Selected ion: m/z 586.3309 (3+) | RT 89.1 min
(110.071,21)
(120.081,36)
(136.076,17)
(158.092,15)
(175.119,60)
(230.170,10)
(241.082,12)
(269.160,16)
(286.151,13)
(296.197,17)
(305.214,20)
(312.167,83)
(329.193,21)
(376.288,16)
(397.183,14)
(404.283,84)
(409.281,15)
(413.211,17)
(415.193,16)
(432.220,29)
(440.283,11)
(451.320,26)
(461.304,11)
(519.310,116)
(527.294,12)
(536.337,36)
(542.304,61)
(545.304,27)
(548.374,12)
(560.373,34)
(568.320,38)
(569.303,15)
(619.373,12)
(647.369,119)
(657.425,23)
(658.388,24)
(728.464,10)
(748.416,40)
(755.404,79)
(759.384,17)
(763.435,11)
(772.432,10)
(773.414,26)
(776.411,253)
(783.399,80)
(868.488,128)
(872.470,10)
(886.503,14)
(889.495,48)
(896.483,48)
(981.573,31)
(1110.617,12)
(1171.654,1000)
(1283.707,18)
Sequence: (+304.21)-VDQEIIN(-17.03)IIQER
Match probability: 60%
Also possible: anything else [40%]
Precursor neutral mass: 1755.971 Da
Explained peaks: 158.09 is y1-NH3; 175.12 is y1; 286.15 is y2-H2O; 305.21 is tag ion; 376.29 is a1; 404.28 is b1; 415.19 is y3-NH3; 432.22 is y3; 519.31 is b2; 527.29 is y4-H2O; 545.30 is y4; 619.37 is a3; 647.37 is b3; 658.39 is y5; 748.42 is a4; 755.40 is y6; 759.38 is b4-NH3; 776.41 is b4; 868.49 is y7; 872.47 is b5-NH3; 889.50 is b5; 981.57 is y8; 1110.62 is y9

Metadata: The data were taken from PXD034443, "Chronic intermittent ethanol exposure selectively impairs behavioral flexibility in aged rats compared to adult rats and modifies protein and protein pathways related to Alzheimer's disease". Sample source (organism): Rattus norvegicus. Experimental condition: material: hippocampus; time: young adult (8 weeks old at start); tmt mix: ethanol gavage and water gavage rats; fraction: 21. Digestion enzyme: trypsin. MS instrument: Q Exactive HF.